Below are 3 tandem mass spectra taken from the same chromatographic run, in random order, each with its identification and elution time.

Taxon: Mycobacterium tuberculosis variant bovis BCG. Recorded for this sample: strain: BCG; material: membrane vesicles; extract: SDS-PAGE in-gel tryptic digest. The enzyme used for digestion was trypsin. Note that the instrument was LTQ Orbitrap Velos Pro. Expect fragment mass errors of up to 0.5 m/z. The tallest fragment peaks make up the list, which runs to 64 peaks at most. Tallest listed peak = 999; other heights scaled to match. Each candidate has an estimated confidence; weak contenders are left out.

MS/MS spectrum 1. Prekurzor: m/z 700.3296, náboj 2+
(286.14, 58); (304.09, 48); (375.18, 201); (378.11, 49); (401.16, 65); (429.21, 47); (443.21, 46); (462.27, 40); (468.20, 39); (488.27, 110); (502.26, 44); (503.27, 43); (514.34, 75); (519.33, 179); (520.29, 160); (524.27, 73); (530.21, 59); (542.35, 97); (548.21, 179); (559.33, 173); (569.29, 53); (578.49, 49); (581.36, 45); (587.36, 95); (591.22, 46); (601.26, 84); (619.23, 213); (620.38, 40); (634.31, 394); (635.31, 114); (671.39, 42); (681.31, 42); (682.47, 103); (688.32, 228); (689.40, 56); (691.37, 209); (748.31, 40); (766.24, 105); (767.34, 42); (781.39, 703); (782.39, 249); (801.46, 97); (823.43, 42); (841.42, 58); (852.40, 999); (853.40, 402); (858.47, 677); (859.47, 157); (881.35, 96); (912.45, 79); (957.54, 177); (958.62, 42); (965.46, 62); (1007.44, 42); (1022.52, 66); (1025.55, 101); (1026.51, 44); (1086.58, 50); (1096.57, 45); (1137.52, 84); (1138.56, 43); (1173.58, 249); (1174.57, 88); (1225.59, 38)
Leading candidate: FDDGLAFDGSSIR 0.99
Fragment ions: 375.18 y(3), 462.27 y(4), 519.33 y(5), 634.31 y(6), 781.39 y(7), 852.40 y(8), 965.46 y(9), 1022.52 y(10), 1137.52 y(11), 569.29 y(11)^2+, 378.11 b(3), 548.21 b(5), 619.23 b(6), 766.24 b(7), 881.35 b(8), 1025.55 b(10), 1225.59 b(12), 502.26 y(5)-NH3, 530.21 b(5)-H2O, 601.26 b(6)-H2O, 748.31 b(7)-H2O, 1007.44 b(10)-H2O, 591.22 a(6), 691.37 prec-H2O^2+, 620.38 b(6) isotope, 635.31 y(6) isotope, 767.34 b(7) isotope, 782.39 y(7) isotope, 853.40 y(8) isotope, 1026.51 b(10) isotope, 1138.56 y(11) isotope
Elution time: 35.3 minutes

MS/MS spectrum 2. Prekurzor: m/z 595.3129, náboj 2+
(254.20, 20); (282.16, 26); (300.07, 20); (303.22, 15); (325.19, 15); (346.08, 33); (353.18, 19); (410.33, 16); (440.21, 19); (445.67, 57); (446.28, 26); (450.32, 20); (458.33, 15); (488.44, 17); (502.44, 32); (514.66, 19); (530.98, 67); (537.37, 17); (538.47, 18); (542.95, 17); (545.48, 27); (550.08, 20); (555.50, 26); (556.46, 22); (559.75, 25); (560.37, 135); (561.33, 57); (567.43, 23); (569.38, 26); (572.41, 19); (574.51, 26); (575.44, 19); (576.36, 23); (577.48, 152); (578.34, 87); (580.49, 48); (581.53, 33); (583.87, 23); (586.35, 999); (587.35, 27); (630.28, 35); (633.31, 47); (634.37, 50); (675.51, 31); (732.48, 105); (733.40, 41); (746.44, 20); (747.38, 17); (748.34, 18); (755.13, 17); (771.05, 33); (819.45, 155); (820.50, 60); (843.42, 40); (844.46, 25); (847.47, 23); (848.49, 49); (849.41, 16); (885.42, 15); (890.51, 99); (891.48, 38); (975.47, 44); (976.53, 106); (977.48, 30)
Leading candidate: EGIASGDGTVKR 0.99
Fragment ions: 303.22 y(2), 560.37 y(5), 675.51 y(6), 732.48 y(7), 819.45 y(8), 890.51 y(9), 502.44 y(10)^2+, 300.07 b(3), 630.28 b(7), 282.16 b(3)-H2O, 586.35 prec-H2O^2+, 561.33 y(5) isotope, 733.40 y(7) isotope, 820.50 y(8) isotope, 891.48 y(9) isotope
Elution time: 24.5 minutes

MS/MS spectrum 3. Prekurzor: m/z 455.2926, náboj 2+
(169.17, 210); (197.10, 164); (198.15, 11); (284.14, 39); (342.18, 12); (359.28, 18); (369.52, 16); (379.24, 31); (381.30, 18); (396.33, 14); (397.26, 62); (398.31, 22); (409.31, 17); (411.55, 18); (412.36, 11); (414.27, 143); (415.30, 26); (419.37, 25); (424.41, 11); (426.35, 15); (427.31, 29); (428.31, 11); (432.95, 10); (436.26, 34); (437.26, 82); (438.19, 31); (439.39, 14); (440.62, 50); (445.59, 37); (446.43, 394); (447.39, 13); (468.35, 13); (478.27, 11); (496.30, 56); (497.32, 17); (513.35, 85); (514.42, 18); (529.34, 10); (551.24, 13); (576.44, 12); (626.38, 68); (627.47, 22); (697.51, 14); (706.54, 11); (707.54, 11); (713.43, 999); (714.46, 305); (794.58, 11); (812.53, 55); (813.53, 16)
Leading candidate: PVSLVPLGK 0.99
Fragment ions: 414.27 y(4), 513.35 y(5), 626.38 y(6), 713.43 y(7), 812.53 y(8), 197.10 b(2), 284.14 b(3), 379.24 b(4)-H2O, 169.17 a(2), 446.43 prec-H2O^2+, 415.30 y(4) isotope, 514.42 y(5) isotope, 627.47 y(6) isotope, 714.46 y(7) isotope, 813.53 y(8) isotope
Elution time: 36.0 minutes